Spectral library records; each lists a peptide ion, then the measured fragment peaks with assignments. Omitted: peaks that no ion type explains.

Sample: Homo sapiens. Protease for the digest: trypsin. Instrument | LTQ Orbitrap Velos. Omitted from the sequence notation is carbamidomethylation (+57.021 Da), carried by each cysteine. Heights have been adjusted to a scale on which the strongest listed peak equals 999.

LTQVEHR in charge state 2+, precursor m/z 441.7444
[86.097,999] = immonium L/I
[175.119,458] = y1
[312.178,390] = y2
[540.287,270] = y4
[101.072,223] = immonium Q
[668.347,221] = y5
[187.143,194] = a2
[325.673,175] = y5-H2O++
[110.072,169] = immonium H
[197.128,122] = b2-H2O
[74.061,111] = immonium T
[84.045,108] = immonium E-H2O
[651.320,99] = y5-NH3
[230.113,99] = internal TQ
[325.184,46] = b3-H2O
[215.140,41] = b2
[650.333,39] = y5-H2O
[112.087,39] = immonium R-NH3
[294.166,37] = y2-H2O
[769.391,37] = y6
[212.105,31] = internal TQ-H2O
[72.082,27] = immonium V
Chance of being right: 99%

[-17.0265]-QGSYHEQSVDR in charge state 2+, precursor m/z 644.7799
[110.072,999] = immonium H
[175.119,561] = y1
[136.075,527] = immonium Y
[733.346,483] = y6
[528.218,298] = a5
[604.303,240] = y5
[435.705,219] = y7++
[556.214,198] = b5
[476.246,173] = y4
[870.404,151] = y7
[587.278,106] = y5-NH3
[267.108,101] = internal HE
[685.256,101] = b6
[715.334,92] = y6-H2O
[158.092,76] = y1-NH3
[273.115,73] = y2-NH3
[112.087,60] = immonium R-NH3
[586.294,59] = y5-H2O
[813.319,53] = b7
[290.146,50] = y2
[657.257,43] = a6
[301.129,43] = internal YH
[636.272,42] = parent-NH3++
[239.113,39] = internal HE-CO
[882.333,34] = b8-H2O
[389.212,31] = y3
[377.156,30] = internal HEQ-H2O
[427.192,30] = y7-NH3++
[635.774,28] = parent-H2O++
[249.098,24] = internal HE-H2O
[517.240,22] = y8++
[395.169,19] = internal HEQ
[900.349,14] = b8
[853.385,14] = y7-NH3
[157.108,12] = y1-H2O
Chance of being right: 99%